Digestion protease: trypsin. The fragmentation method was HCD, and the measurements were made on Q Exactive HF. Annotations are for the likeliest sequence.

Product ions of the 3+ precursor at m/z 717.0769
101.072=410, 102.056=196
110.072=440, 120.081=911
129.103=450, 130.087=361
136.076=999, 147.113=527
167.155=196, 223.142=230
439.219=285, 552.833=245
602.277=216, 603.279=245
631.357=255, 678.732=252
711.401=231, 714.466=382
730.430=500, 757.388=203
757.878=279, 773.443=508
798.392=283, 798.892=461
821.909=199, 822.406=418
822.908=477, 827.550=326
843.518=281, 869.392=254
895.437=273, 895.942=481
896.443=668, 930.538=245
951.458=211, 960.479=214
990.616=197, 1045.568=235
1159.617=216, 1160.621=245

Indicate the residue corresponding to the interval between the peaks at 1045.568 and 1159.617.
The residue mass of asparagine (N) is 114.043, which matches the gap of 114.049.

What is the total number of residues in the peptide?
18 residues long.

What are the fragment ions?
147.11 [y1 +K], 714.47 [y6], 827.55 [y7 +L], 990.62 [y8 +Y], 552.83 [y9^2 +N], 678.73 [y17^3], 631.36 [b5], 730.43 [b6 +V], 843.52 [b7 +L], 930.54 [b8 +S], 1045.57 [b9 +N[+0.9840]], 1159.62 [b10 +N], 129.10 [y1-H2O], 130.09 [y1-NH3], 711.40 [prec-NH3^3], 101.07 [Imm-Q], 120.08 [Imm-F], 136.08 [Imm-Y], 1160.62 [b10 iso1]

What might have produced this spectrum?
DVRFIVLSN[+0.9840]NYLQIRGIK
Match probability: 0.98